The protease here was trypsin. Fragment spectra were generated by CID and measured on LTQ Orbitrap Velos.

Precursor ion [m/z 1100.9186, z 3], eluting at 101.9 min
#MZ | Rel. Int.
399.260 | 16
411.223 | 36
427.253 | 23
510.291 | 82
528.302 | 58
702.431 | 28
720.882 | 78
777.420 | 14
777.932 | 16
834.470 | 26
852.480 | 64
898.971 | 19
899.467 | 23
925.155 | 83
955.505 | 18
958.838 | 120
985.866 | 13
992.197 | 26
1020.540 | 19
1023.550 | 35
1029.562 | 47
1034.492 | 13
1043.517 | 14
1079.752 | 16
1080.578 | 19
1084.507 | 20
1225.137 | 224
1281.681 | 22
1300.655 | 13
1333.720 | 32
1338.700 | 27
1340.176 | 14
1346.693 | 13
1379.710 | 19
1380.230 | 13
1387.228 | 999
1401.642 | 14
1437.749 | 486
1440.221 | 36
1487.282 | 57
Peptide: VDLVTPNLPEALELGGEIPGSRPEDLVLMAR
Confidence: 90%
Modifications: none; Error: -2.9 ppm; Intensity explained: 79%; Backbone bonds with an ion: 11 of 30; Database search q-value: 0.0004
Peak labels: 702.431 [y6], 720.882 [y13 2+], 777.420 [y14 2+ +I], 898.971 [y17 2+ +GGE], 955.505 [y18 2+ +L], 1225.137 [y23 2+], 1281.681 [y24 2+ +L], 1338.700 [y25 2+ +N], 1387.228 [y26 2+ +P], 1437.749 [y27 2+ +T], 1487.282 [y28 2+ +V], 427.253 [b4], 528.302 [b5 +T], 852.480 [b8 +PNL], 510.291 [b5-H2O], 834.470 [b8-H2O], 399.260 [a4], 411.223 [internal LPEA], 899.467 [y17 2+ isotope]